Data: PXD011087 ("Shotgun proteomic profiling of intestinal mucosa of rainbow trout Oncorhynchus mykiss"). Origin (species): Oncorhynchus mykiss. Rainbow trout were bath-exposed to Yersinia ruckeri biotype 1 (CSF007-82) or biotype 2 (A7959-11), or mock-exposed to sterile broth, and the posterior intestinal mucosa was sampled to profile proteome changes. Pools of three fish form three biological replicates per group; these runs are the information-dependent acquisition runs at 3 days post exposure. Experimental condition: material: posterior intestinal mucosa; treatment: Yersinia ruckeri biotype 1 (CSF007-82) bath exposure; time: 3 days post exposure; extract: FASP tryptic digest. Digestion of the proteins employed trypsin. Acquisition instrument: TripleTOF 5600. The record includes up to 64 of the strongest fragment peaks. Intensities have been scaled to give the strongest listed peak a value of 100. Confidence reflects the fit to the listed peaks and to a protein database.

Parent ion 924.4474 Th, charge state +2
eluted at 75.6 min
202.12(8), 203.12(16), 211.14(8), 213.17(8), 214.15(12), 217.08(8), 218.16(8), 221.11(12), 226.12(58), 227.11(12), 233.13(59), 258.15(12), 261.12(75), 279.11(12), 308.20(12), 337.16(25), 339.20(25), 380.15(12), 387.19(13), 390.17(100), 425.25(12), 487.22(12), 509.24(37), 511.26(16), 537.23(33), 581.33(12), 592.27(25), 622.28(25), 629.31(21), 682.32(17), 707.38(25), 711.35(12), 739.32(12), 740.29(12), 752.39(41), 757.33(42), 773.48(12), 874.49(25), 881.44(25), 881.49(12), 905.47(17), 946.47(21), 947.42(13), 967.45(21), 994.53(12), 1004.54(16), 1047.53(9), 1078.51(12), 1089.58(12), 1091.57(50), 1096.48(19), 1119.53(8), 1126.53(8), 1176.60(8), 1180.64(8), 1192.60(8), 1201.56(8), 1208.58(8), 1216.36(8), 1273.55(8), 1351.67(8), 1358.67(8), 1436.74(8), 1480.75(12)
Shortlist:
#1 GNEPQLLEPIPYEFMA	probable
Mods: none; Formula: C85H126N18O26S; Precursor mass error: -0.5 ppm; Intensity explained: 35%; Observed mass: 1846.880 Da; Residues whose order the peaks leave open: G1-L7, P9-I10, P11-Y12, F14-A16
Identified fragments: int PIP (308.20), b(4)-H2O+ (380.15), int PYE (390.17), int PYEF (537.23), int PQLLE (581.33), b(6)-NH3+ (622.28), y(6)-H2O+ (739.32), b(7)+ (752.39), y(6)+ (757.33), b(8)+ (881.44), y(8)+ (967.45), y(9)-H2O+ (1078.51), b(10)+ (1091.57), y(9)+ (1096.48), b(12)+ (1351.67), b(13)+ (1480.75)